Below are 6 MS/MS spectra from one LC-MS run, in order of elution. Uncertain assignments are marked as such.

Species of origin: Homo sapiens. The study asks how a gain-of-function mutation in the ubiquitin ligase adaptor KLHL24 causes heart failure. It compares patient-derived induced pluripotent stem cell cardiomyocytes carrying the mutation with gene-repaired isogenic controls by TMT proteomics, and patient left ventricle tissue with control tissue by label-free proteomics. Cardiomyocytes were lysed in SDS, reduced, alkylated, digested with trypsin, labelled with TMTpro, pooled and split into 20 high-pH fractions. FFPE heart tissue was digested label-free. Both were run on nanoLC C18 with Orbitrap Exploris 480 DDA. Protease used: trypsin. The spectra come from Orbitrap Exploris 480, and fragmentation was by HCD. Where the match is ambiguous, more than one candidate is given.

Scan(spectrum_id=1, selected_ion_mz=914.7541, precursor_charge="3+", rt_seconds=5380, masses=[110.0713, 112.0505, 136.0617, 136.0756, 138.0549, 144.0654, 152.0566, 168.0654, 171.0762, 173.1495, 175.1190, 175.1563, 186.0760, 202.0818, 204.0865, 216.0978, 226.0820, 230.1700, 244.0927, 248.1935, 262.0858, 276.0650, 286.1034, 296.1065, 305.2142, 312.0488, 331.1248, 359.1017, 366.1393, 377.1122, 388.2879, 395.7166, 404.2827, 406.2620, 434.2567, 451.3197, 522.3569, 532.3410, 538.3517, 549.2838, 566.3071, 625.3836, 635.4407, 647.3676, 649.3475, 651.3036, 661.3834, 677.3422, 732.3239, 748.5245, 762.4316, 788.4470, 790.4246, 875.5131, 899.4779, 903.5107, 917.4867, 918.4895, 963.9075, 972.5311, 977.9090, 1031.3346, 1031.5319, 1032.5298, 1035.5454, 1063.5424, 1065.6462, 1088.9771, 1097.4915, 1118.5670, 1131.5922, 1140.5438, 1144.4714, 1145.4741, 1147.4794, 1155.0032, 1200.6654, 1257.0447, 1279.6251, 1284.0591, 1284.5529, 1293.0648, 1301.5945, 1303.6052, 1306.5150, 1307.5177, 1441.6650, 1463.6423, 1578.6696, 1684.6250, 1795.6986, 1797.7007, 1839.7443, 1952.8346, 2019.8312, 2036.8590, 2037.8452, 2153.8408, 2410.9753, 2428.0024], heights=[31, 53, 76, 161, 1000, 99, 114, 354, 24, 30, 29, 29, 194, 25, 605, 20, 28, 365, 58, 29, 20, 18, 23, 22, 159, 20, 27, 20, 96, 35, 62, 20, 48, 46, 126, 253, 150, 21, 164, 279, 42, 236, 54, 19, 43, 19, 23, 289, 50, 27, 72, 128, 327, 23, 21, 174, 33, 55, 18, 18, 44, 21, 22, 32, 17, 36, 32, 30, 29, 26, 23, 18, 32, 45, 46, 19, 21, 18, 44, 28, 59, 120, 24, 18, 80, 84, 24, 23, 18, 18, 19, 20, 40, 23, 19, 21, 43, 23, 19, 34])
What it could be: unidentified

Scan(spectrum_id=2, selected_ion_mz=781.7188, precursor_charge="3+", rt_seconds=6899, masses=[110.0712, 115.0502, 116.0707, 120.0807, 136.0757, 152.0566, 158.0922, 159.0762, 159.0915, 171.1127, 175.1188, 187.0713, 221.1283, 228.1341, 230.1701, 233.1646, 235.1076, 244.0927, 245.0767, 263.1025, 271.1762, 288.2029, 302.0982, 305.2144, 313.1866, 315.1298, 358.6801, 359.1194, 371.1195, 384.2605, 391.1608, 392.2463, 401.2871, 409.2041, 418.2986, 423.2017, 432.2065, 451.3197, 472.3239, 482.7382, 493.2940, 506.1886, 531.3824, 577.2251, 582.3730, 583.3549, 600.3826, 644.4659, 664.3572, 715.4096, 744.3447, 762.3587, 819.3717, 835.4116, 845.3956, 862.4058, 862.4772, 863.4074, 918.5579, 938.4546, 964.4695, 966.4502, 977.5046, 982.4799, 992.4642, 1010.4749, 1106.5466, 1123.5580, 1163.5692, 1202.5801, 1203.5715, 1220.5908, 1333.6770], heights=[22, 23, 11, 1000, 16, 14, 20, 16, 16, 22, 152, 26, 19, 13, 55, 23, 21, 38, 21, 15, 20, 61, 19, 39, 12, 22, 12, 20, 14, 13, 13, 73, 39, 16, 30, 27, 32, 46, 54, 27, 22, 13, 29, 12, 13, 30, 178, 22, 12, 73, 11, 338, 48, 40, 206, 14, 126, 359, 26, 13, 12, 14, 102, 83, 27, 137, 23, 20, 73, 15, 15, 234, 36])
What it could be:
#1 [TMTpro]-STN[Ammonia-loss]GDTFLGGEDFDQALLR: 55%
Fragment assignments: 175.1188 [y1+], 288.2029 [y2+], 401.2871 [y3+], 472.3239 [y4+], 600.3826 [y5+], 715.4096 [y6+], 862.4772 [y7+], 977.5046 [y8+], 1106.5466 [y9+], 1163.5692 [y10+], 1220.5908 [y11+], 1333.6770 [y12+], 392.2463 [b1+], 493.2940 [b2+], 762.3587 [b5+], 863.4074 [b6+], 1010.4749 [b7+], 1123.5580 [b8+], 158.0922 [y1-NH3+], 271.1762 [y2-NH3+], 384.2605 [y3-NH3+], 583.3549 [y5-NH3+], 1202.5801 [y11-H2O+], 1203.5715 [y11-NH3+], 744.3447 [b5-H2O+], 845.3956 [b6-H2O+], 992.4642 [b7-H2O+], 835.4116 [a6+], 982.4799 [a7+], 115.0502 [int(GG)], 159.0762 [int(GE-CO)], 171.1127 [int(LG)], 187.0713 [int(GE)], 228.1341 [int(LGG)], 235.1076 [int(DF-CO)], 244.0927 [int(DQ)], 245.0767 [int(ED)], 263.1025 [int(DF)], 302.0982 [int(GED)], 313.1866 [int(QAL)], 315.1298 [int(DQA)], 359.1194 [int(GGED)], 371.1195 [int(TN[Ammonia-loss]GD)], 391.1608 [int(FDQ)], 506.1886 [int(DFDQ)], 120.0807 [imm. F], 305.2144 [tag ion]

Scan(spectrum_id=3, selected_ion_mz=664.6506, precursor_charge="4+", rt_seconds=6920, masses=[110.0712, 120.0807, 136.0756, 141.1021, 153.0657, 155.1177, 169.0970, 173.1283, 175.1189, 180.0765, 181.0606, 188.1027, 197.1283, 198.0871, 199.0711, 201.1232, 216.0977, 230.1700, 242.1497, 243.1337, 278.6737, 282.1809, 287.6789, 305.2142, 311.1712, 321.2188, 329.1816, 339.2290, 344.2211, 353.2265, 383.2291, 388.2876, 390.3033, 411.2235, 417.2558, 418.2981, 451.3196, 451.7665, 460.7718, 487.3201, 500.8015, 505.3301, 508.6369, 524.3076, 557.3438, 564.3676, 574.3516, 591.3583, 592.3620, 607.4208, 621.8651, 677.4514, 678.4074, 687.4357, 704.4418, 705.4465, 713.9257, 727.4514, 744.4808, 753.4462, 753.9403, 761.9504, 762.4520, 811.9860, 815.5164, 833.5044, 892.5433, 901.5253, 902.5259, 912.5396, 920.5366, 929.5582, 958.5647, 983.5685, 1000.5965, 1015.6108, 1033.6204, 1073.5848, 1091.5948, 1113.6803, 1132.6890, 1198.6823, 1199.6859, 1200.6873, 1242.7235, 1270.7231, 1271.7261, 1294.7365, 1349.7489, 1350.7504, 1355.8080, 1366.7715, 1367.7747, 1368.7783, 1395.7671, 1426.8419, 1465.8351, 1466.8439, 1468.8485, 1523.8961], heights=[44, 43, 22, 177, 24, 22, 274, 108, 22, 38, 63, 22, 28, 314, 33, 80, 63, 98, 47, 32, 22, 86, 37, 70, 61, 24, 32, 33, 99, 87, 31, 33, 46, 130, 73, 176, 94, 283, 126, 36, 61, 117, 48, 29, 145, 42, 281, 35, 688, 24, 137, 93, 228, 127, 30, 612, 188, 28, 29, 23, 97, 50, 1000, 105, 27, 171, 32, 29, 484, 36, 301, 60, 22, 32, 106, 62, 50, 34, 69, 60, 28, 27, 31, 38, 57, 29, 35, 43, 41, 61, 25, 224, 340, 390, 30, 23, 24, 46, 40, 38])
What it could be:
#1 [TMTpro]-ISSIQSIVPALEIANAHRK[TMTpro]: 99%
Mods: a TMTpro tag on the N-terminus and a TMTpro tag on K19
Share of listed intensity explained: 73%
Fragment assignments: 451.3196 [y1+], 607.4208 [y2+], 744.4808 [y3+], 815.5164 [y4+], 929.5582 [y5+], 1000.5965 [y6+], 500.8015 [y6++], 1113.6803 [y7+], 557.3438 [y7++], 1242.7235 [y8+], 621.8651 [y8++], 1355.8080 [y9+], 678.4074 [y9++], 1426.8419 [y10+], 713.9257 [y10++], 1523.8961 [y11+], 762.4520 [y11++], 508.6369 [y11+++], 811.9860 [y12++], 418.2981 [b1+], 505.3301 [b2+], 592.3620 [b3+], 705.4465 [b4+], 833.5044 [b5+], 920.5366 [b6+], 1033.6204 [b7+], 1132.6890 [b8+], 727.4514 [y3-NH3+], 912.5396 [y5-NH3+], 983.5685 [y6-NH3+], 753.4462 [y11-H2O++], 753.9403 [y11-NH3++], 487.3201 [b2-H2O+], 574.3516 [b3-H2O+], 687.4357 [b4-H2O+], 902.5259 [b6-H2O+], 1015.6108 [b7-H2O+], 390.3033 [a1+], 564.3676 [a3+], 677.4514 [a4+], 892.5433 [a6+], 141.1021 [int(PA-CO)], 169.0970 [int(PA)], 173.1283 [int(SI-CO)], 188.1027 [int(QS-CO)], 197.1283 [int(VP)], 198.0871 [int(QS-H2O)], 201.1232 [int(SI)], 216.0977 [int(QS)], 242.1497 [int(IQ)], 243.1337 [int(LE)], 282.1809 [int(PAL)], 311.1712 [int(SIQ-H2O)], 329.1816 [int(SIQ)], 411.2235 [int(PALE)], 524.3076 [int(PALEI)], 110.0712 [imm. H], 305.2142 [tag ion]

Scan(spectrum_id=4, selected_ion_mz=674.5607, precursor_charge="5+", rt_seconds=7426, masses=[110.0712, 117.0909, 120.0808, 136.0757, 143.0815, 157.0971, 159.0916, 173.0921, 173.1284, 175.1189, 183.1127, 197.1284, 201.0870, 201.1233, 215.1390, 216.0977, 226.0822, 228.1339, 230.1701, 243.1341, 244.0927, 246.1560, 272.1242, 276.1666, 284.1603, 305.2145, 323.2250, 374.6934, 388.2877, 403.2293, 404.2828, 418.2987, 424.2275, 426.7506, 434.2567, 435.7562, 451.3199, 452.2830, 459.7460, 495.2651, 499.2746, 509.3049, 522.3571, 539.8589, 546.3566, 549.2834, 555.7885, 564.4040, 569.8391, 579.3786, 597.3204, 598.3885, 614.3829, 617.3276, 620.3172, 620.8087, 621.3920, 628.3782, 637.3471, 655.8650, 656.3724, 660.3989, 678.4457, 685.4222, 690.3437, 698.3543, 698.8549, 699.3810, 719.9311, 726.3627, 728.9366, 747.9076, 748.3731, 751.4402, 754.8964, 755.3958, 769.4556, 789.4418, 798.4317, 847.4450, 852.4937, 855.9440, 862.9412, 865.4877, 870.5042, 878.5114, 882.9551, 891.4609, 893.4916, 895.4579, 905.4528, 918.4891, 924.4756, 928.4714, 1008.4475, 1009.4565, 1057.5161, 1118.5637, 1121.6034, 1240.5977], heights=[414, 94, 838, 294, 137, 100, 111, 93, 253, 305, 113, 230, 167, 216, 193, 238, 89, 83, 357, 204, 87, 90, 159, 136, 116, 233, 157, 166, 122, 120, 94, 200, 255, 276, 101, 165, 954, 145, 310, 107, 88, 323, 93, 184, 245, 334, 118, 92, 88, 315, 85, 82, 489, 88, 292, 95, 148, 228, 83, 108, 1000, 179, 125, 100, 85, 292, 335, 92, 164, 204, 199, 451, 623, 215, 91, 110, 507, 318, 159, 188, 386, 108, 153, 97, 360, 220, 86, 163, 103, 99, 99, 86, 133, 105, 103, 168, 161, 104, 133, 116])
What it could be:
#1 [TMTpro]-EDAQVAAEILEIADTPSGDK[TMTpro]TSLETR via the M+1 peak: 99%
Mods: a TMTpro tag on the N-terminus and a TMTpro tag on K20
Share of listed intensity explained: 23%
Fragment assignments: 175.1189 [y1+], 276.1666 [y2+], 569.8391 [y7++], 655.8650 [y9++], 699.3810 [y10++], 747.9076 [y11++], 798.4317 [y12++], 855.9440 [y13++], 891.4609 [y14++], 434.2567 [b1+], 549.2834 [b2+], 620.3172 [b3+], 748.3731 [b4+], 847.4450 [b5+], 918.4891 [b6+], 1118.5637 [b8+], 882.9551 [y14-NH3++], 305.2145 [tag ion], 656.3724 [y9++ iso1]

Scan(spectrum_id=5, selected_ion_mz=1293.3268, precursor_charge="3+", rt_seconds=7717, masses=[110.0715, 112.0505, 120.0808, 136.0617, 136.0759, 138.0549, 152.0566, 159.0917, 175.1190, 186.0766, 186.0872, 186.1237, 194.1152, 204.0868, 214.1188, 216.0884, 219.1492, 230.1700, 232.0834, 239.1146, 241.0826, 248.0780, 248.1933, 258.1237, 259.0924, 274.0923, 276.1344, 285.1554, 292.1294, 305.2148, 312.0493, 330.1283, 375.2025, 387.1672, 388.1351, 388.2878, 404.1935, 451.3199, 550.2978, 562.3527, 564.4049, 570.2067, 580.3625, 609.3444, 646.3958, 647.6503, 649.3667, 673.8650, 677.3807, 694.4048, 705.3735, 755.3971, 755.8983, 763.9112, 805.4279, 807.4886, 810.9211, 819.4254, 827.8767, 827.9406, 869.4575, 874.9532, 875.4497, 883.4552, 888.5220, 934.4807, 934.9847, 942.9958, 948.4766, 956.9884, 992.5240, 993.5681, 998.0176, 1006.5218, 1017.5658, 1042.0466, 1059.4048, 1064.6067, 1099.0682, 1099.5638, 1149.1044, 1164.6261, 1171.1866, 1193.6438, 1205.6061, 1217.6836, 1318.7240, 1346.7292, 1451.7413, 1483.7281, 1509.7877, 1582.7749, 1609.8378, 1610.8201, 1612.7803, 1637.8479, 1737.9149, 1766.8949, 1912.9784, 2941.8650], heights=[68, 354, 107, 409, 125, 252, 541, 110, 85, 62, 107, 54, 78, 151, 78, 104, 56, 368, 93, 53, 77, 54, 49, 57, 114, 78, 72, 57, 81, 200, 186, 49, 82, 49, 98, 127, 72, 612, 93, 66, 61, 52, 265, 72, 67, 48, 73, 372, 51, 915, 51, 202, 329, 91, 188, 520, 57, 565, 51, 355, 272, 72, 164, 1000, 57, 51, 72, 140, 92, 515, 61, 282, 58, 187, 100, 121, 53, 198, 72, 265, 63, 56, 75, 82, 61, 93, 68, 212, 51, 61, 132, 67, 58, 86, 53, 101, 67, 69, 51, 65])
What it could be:
#1 [TMTpro]-GQRLEESLEYQQFVANVEEEEAWINEK[TMTpro] via the M+2 peak: 95%
Mods: a TMTpro tag on the N-terminus and a TMTpro tag on K27
Share of listed intensity explained: 62%
Fragment assignments: 451.3199 [y1+], 580.3625 [y2+], 694.4048 [y3+], 807.4886 [y4+], 993.5681 [y5+], 1064.6067 [y6+], 1193.6438 [y7+], 1451.7413 [y9+], 646.3958 [b3+], 888.5220 [b5+], 1017.5658 [b6+], 1217.6836 [b8+], 609.3444 [b8++], 1346.7292 [b9+], 673.8650 [b9++], 1509.7877 [b10+], 755.3971 [b10++], 1637.8479 [b11+], 819.4254 [b11++], 883.4552 [b12++], 1912.9784 [b13+], 956.9884 [b13++], 1006.5218 [b14++], 1042.0466 [b15++], 1099.0682 [b16++], 562.3527 [y2-H2O+], 677.3807 [y3-NH3+], 948.4766 [b13-NH3++], 998.0176 [b14-NH3++], 1582.7749 [b24-H2O++], 1318.7240 [a9+], 186.0872 [int(AN)], 186.1237 [int(NV-CO)], 214.1188 [int(NV)], 241.0826 [int(EE-H2O)], 258.1237 [int(AW)], 259.0924 [int(EE)], 276.1344 [int(QF)], 285.1554 [int(VAN)], 292.1294 [int(YQ)], 330.1283 [int(EEA)], 375.2025 [int(QFV)], 387.1672 [int(EAW)], 388.1351 [int(EEE)], 404.1935 [int(QQF)], 120.0808 [imm. F], 136.0759 [imm. Y], 159.0917 [imm. W], 305.2148 [tag ion], 755.8983 [b10++ iso1], 1099.5638 [b16++ iso1]

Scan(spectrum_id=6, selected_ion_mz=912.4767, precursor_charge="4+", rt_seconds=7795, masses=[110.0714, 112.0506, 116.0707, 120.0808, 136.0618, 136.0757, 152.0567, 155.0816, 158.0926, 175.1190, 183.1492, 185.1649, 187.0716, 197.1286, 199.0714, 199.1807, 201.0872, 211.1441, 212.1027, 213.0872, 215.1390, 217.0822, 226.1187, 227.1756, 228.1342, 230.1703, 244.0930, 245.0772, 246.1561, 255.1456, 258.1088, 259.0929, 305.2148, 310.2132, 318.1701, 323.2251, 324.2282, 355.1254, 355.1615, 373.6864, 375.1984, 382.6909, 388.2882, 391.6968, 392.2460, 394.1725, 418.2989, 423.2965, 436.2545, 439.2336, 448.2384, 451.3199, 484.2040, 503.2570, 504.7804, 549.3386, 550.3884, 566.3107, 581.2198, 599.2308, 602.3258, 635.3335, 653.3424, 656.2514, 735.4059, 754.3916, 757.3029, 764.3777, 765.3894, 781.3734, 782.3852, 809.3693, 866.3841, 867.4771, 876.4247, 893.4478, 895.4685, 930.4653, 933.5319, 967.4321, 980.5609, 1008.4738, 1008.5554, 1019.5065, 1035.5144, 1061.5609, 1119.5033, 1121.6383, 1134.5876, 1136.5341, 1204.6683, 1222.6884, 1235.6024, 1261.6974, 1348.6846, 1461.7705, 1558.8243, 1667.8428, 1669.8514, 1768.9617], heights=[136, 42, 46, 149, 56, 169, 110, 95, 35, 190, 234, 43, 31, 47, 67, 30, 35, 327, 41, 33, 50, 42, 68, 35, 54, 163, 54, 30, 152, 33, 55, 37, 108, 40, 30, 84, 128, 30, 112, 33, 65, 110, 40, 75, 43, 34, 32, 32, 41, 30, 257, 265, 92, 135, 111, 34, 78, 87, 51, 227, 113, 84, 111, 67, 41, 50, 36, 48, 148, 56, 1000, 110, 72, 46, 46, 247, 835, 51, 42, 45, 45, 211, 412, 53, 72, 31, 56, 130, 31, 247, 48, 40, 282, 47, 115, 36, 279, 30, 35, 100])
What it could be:
#1 [TMTpro]-SSSSELLLTGPGAEEDPLPLIVQDQYVQEAR via the M+1 peak: 99%
Mods: a TMTpro tag on the N-terminus
Share of listed intensity explained: 72%
Fragment assignments: 175.1190 [y1+], 246.1561 [y2+], 375.1984 [y3+], 503.2570 [y4+], 602.3258 [y5+], 765.3894 [y6+], 893.4478 [y7+], 1008.4738 [y8+], 1136.5341 [y9+], 1235.6024 [y10+], 1348.6846 [y11+], 1461.7705 [y12+], 1558.8243 [y13+], 1768.9617 [y15+], 392.2460 [b1+], 566.3107 [b3+], 653.3424 [b4+], 782.3852 [b5+], 895.4685 [b6+], 1008.5554 [b7+], 1121.6383 [b8+], 1222.6884 [b9+], 158.0926 [y1-NH3+], 876.4247 [y7-NH3+], 1119.5033 [y9-NH3+], 635.3335 [b4-H2O+], 764.3777 [b5-H2O+], 1204.6683 [b9-H2O+], 1261.6974 [b10-H2O+], 754.3916 [a5+], 867.4771 [a6+], 980.5609 [a7+], 155.0816 [int(GP)], 183.1492 [int(PL-CO)], 197.1286 [int(LT-H2O)], 199.0714 [int(SE-H2O)], 199.1807 [int(LL-CO)], 201.0872 [int(AE)], 211.1441 [int(PL)], 212.1027 [int(GPG)], 213.0872 [int(DP)], 215.1390 [int(LT)], 217.0822 [int(SE)], 226.1187 [int(PGA)], 227.1756 [int(LL)], 228.1342 [int(VQ)], 244.0930 [int(QD)], 245.0772 [int(ED)], 258.1088 [int(QE)], 259.0929 [int(EE)], 324.2282 [int(LPL)], 355.1615 [int(PGAE)], 423.2965 [int(PLIV)], 484.2040 [int(PGAEE)], 599.2308 [int(PGAEED)], 136.0757 [imm. Y], 305.2148 [tag ion]